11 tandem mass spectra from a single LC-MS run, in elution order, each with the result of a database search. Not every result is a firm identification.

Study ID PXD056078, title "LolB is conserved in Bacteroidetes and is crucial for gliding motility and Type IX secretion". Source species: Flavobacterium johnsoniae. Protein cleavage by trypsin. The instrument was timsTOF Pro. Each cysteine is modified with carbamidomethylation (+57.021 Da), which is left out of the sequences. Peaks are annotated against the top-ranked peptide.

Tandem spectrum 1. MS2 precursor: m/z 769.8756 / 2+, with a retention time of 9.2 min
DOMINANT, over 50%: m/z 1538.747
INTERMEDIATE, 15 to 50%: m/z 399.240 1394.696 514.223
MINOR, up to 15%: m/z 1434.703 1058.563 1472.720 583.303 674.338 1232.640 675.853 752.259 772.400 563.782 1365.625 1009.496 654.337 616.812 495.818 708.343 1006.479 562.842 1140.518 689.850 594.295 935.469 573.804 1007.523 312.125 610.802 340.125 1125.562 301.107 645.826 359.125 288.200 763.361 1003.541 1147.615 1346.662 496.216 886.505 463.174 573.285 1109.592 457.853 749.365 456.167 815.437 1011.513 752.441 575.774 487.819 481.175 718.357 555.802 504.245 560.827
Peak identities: no assignments
Ranked matches: no confident match

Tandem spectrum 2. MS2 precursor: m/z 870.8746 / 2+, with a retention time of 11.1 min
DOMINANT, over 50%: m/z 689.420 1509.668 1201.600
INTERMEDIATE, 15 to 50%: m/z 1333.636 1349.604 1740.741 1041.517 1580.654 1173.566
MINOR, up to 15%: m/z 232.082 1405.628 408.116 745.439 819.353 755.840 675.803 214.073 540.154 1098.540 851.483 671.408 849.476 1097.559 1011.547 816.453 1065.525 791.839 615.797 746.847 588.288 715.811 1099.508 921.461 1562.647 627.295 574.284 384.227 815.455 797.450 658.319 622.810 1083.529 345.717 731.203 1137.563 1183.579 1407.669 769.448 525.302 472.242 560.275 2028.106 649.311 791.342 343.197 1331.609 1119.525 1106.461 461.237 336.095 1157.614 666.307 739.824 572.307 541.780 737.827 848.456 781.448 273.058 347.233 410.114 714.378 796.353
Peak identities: no assignments
Ranked matches: not identified

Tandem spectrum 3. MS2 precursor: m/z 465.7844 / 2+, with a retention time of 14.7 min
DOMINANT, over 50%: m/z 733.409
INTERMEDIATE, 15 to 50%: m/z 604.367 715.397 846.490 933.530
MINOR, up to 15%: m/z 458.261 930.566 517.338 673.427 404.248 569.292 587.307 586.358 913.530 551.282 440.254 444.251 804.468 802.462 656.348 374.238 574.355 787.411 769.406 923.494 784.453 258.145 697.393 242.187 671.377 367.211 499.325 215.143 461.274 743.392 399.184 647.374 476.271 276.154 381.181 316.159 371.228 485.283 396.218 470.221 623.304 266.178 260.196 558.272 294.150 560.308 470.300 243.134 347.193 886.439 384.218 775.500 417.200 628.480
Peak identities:
| m/z | ion |
|---|---|
| 260.196 | y2 +LK |
| 374.238 | y3 +N |
| 461.274 | y4 +S |
| 574.355 | y5 +I |
| 673.427 | y6 +V |
| 802.462 | y7 +E |
| 258.145 | b2 +KE |
| 470.300 | b4 +VI |
| 671.377 | b6 +SN |
| 784.453 | b7 +L |
| 242.187 | y2-H2O |
| 444.251 | y4-NH3 |
| 384.218 | b7-NH3++ |
| 930.566 | precursor |
Ranked matches:
1. KEVISNLK (prob. 90%)
Modified residues: none; Formula: C41H75N11O13

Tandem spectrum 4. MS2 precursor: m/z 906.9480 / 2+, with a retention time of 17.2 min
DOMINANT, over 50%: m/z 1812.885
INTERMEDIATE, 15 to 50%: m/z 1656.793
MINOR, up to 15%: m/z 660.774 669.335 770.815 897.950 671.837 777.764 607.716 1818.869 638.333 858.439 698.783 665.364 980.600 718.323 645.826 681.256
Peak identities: no assignments
Ranked matches: unidentified

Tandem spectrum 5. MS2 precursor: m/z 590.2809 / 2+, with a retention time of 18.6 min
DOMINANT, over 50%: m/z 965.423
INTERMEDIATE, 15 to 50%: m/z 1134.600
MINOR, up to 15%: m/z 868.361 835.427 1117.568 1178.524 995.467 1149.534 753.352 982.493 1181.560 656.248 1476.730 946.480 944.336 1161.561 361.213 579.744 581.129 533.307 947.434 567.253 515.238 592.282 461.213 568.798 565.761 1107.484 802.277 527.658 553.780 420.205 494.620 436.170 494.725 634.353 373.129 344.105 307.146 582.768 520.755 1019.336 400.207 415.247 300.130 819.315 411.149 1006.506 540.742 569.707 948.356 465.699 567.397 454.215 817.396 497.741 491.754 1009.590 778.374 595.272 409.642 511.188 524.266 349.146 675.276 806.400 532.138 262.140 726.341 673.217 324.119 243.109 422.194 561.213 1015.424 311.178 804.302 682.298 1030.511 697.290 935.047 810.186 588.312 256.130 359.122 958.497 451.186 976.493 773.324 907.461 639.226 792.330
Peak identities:
| m/z | ion |
|---|---|
| 682.298 | y5 |
| 753.352 | y6 +A |
| 868.361 | y7 +D |
| 965.423 | y8 +P |
| 422.194 | y3-NH3 |
| 595.272 | b6-NH3 |
| 1015.424 | b9-H2O |
| 656.248 | internal-PDANEE |
Ranked matches:
1. TLPDANEEYK (prob. 70%)

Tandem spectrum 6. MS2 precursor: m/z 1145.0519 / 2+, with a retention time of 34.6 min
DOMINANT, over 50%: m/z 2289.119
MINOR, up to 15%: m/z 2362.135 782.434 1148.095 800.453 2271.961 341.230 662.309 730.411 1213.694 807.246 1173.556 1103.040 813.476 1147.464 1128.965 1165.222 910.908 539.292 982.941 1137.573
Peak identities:
| m/z | ion |
|---|---|
| 662.309 | y5 |
| 800.453 | b8 |
| 1147.464 | y10-NH3 |
| 782.434 | b8-H2O |
| 2289.119 | precursor |
Ranked matches:
1. QVLLTSSAPDLSNSDVQETER (prob. 60%)

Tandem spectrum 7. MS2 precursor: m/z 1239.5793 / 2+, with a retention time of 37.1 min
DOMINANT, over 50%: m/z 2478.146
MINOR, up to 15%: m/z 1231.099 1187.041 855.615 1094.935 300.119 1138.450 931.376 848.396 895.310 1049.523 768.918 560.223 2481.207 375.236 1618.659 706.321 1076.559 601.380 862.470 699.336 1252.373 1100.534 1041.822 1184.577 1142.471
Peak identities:
| m/z | ion |
|---|---|
| 862.470 | y7 |
| 560.223 | b7 |
| 931.376 | b10 +NQE |
| 1187.041 | y23-H2O++ |
| 300.119 | b3-H2O |
| 2478.146 | precursor |
Ranked matches:
1. SETGGAGNQEASNDANLFNNIQVK (prob. 60%)

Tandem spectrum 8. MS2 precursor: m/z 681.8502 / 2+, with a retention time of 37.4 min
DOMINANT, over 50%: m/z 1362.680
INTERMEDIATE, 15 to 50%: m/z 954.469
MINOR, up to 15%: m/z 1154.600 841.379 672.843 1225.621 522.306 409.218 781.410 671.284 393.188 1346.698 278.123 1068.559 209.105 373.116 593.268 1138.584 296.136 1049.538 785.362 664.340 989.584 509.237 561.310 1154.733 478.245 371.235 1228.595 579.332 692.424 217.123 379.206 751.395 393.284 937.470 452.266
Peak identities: no assignments
Ranked matches: unknown

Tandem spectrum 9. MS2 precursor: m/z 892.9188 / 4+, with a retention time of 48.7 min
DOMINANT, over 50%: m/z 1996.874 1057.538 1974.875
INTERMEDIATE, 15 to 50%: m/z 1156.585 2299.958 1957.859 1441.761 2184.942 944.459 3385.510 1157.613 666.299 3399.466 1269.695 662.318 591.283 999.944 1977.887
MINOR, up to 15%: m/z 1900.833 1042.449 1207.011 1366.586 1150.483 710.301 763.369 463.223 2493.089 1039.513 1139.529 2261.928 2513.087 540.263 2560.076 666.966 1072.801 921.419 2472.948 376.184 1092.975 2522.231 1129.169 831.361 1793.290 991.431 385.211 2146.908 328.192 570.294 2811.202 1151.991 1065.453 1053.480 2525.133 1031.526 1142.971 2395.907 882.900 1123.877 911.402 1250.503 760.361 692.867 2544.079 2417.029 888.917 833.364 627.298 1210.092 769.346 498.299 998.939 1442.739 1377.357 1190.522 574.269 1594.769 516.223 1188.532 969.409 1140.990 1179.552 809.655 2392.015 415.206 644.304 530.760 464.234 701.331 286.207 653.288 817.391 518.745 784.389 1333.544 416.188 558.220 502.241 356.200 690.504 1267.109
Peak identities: no assignments
Ranked matches: none found

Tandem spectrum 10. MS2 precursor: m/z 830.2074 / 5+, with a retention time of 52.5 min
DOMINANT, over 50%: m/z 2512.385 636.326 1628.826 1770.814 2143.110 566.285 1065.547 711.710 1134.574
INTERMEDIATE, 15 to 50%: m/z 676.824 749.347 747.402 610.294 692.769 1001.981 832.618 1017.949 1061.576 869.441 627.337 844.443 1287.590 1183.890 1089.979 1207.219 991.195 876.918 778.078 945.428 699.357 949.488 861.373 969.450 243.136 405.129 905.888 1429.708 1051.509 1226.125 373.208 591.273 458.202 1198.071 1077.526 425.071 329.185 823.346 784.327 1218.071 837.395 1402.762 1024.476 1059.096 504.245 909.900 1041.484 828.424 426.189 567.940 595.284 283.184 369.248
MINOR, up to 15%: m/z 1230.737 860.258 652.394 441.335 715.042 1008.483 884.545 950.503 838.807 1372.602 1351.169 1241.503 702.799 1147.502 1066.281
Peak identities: no assignments
Ranked matches: no confident match

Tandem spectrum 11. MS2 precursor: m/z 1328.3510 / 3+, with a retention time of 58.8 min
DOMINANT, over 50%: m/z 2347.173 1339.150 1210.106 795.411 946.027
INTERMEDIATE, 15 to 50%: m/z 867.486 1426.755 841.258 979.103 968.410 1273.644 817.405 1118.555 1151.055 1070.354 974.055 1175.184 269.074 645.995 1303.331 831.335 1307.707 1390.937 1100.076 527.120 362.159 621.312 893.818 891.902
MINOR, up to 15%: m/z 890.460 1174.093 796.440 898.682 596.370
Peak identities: no assignments
Ranked matches: none found